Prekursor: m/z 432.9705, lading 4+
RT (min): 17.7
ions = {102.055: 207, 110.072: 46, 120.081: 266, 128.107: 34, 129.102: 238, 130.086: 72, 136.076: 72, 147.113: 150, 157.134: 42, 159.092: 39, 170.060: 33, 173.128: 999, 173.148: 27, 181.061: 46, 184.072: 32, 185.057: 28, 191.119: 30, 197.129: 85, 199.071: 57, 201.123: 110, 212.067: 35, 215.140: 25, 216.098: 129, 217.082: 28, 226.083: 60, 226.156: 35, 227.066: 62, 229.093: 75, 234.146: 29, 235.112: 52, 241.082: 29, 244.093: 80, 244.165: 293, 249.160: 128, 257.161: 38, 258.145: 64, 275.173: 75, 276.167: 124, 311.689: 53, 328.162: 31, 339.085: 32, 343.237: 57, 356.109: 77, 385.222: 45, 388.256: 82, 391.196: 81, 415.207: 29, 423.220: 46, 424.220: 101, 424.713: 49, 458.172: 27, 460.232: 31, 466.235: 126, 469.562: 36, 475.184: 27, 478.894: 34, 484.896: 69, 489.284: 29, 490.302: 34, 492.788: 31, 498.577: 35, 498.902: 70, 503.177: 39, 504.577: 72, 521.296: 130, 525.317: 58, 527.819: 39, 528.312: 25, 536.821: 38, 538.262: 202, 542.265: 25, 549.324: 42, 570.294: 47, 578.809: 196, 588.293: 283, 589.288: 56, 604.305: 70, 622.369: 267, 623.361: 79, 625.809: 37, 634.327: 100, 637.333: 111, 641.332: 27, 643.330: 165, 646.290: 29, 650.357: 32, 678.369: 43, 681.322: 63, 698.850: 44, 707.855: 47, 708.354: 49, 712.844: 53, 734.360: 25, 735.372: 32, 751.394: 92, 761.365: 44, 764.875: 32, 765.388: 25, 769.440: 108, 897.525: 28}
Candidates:
  SLNEEDGSKFPHIQK 99%
Modifications: none
Calculated mass: 1727.8479 Da
Error: +2.9 ppm
Matched intensity: 46%
Bonds covered: 13 of 14
Source protein: Sulfatase (Celly_0444, F0R9F7)
Position in protein: 530-544
Precursor neutral mass: 1727.853 Da
Fragment assignments: 173.128: a2; 622.369: y5; 120.081: imm F; 129.102: y1-H2O; 102.055: imm E; 578.809: y10 2+; 643.330: y11 2+; 147.113: y1; 521.296: y9 2+; 201.123: b2; 769.440: y6; 634.327: y11-H2O 2+; 388.256: y3; 275.173: y2; 130.086: y1-NH3; 258.145: y2-NH3; 525.317: y4; 311.689: y5 2+; 708.354: y12 2+ iso1; 707.855: y12 2+; 570.294: y10-NH3 2+; 110.072: imm H; 385.222: y6 2+; 698.850: y12-H2O 2+; 257.161: y2-H2O; 764.875: y13 2+; 492.788: y8 2+; 897.525: y7

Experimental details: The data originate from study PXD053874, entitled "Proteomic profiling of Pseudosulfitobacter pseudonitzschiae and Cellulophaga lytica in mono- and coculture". Species in the dataset: Cellulophaga lytica and Pseudosulfitobacter pseudonitzschiae. Enzyme used for proteolysis: trypsin. Fragmentation: HCD; instrument: Orbitrap Exploris 480.